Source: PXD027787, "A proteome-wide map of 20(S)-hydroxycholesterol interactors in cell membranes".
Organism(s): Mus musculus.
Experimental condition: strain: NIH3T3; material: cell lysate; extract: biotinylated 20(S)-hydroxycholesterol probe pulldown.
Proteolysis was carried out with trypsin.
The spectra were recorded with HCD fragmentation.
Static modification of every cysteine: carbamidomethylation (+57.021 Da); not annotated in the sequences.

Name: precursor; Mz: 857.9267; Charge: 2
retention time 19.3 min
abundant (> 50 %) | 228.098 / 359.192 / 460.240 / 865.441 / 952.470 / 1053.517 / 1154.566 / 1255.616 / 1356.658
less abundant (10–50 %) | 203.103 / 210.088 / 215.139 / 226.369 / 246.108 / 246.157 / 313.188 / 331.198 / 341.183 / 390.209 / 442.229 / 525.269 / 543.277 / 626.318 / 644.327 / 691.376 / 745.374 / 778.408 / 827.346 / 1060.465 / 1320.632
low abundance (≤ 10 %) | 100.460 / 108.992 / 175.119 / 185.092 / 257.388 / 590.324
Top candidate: (carb)-TTITTTTSSSTTVGSAR
Chance of being right: 90%
Close rivals: none found
Modified residues: carbamylation on the N-terminus
Chemical formula: C67H119N21O31
Calculated mass: 1713.8381 Da
Precursor mass error: +0.4 ppm
Matched intensity: 87%
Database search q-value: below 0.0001
Precursor neutral mass: 1713.839 Da
Assigned peaks:
y1	175.119
int(TT-H2O)	185.092
int(TT)	203.103
int(TI)	215.139
b2-H2O	228.098
b2	246.108
y2	246.157
a3	331.198
b3-H2O	341.183
b3	359.192
y4	390.209
b4-H2O	442.229
b4	460.240
b5-H2O	543.277
y6	590.324
b6-H2O	644.327
y7	691.376
b7-H2O	745.374
y8	778.408
y9	865.441
y10	952.470
y11	1053.517
y12	1154.566
y13	1255.616
y14	1356.658